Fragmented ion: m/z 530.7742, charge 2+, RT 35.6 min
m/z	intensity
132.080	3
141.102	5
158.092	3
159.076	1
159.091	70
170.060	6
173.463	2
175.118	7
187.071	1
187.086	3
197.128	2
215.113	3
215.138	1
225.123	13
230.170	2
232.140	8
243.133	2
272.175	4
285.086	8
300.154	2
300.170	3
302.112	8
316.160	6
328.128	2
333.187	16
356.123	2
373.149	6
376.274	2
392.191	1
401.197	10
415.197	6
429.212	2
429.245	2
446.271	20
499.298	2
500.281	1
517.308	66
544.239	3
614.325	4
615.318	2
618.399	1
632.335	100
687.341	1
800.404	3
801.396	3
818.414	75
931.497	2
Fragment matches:
mz,ion
175.118,y1
232.140,y2
333.187,y3
446.271,y4
517.308,y5
632.335,y6
818.414,y7
931.497,y8
243.133,b2
429.212,b3
544.239,b4
158.092,y1-NH3
215.113,y2-NH3
316.160,y3-NH3
429.245,y4-NH3
499.298,y5-H2O
500.281,y5-NH3
614.325,y6-H2O
800.404,y7-H2O
401.197,y7-NH3++
225.123,b2-H2O
215.138,a2
159.076,internal TG
187.071,internal DA
272.175,internal IW-CO
300.154,internal DAL
300.170,internal IW
302.112,internal WD
373.149,internal WDA
415.197,internal IWD
159.091,imm(W)
Proposed peptide: [Acetyl]-SIWDALTGR (99%)
Chemical formula: C47H73N13O15 | Calculated mass: 1059.5349 Da | Error: -1.0 ppm | Share of listed intensity explained: 91% | Bond coverage: 8 of 8 | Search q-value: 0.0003 | From protein: Mitochondrial import inner membrane translocase subunit tim23 (CTHT_0024480, G0S5E1) | Location: 2-10 | Species: Chaetomium thermophilum | Neutral mass: 1059.534 Da | Residues the ladder does not order: none

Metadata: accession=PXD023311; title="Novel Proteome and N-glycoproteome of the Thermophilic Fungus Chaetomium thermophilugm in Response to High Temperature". Organism of origin: Thermochaetoides thermophila. Conditions of this sample: strain: CGMCC 3.17990; material: mycelium; medium: CCM medium; time: 3 days growth; temperature: 30, 50 and 55 °C mixed in one TMT set; fraction: 8. Proteolysis: trypsin. These are HCD spectra acquired on Q Exactive Plus.